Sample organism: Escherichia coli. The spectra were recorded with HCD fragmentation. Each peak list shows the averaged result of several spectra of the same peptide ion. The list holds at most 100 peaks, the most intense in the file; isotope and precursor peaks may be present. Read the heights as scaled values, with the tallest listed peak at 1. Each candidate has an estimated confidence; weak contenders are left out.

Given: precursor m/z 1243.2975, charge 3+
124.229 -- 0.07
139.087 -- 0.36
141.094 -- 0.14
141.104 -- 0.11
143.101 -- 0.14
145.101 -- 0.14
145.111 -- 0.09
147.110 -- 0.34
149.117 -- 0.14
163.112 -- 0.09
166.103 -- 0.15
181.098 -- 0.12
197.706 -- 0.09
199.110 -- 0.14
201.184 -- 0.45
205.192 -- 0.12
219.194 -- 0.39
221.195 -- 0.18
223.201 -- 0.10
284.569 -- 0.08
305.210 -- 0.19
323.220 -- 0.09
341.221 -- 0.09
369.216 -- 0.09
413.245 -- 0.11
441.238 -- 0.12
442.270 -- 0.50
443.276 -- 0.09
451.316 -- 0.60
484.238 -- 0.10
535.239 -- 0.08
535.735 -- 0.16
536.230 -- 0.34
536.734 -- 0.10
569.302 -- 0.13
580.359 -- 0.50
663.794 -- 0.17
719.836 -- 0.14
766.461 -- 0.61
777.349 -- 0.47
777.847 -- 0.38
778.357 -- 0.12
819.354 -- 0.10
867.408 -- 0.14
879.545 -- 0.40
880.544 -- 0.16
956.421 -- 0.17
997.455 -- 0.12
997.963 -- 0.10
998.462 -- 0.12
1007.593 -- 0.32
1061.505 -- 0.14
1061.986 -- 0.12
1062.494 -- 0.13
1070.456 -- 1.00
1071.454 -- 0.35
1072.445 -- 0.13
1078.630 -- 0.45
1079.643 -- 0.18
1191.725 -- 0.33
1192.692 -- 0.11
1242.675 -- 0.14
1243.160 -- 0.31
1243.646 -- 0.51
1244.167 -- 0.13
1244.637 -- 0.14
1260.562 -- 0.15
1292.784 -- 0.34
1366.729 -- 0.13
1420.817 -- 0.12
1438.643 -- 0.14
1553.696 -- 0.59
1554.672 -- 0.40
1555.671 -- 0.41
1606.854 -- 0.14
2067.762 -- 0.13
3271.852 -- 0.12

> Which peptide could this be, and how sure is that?
- [iTRAQ8plex]-HGC[Carbamidomethyl]C[Carbamidomethyl]HNPTGIDPTLEQWQTLAQLSVEK[iTRAQ8plex] (high)

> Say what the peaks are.
181.098 [internal-PT-18]; 199.110 [internal-PT]; 305.210 [cleaved tag]; 369.216 [internal-PTGI]; 441.238 [internal-PTLE]; 442.270 [b1]; 443.276 [b1 iso1]; 451.316 [y1]; 484.238 [internal-PTGID]; 535.735 [b6^2+]; 580.359 [y2]; 719.836 [b10^2+]; 766.461 [y4]; 777.349 [b11^2+]; 777.847 [b11^2+ iso1]; 778.357 [b11^2+ iso2]; 819.354 [b4]; 867.408 [b13-18^2+]; 879.545 [y5]; 880.544 [y5 iso1]; 956.421 [b5]; 997.455 [b15^2+]; 997.963 [b15^2+ iso1]; 998.462 [b15^2+ iso2]; 1007.593 [y6]; 1061.505 [b16^2+]; 1070.456 [b6]; 1071.454 [b6 iso1]; 1072.445 [b6 iso2]; 1078.630 [y7]; 1079.643 [y7 iso1]; 1191.725 [y8]; 1260.562 [b19-17^2+]; 1292.784 [y9]; 1420.817 [y10]; 1438.643 [b10]; 1553.696 [b11]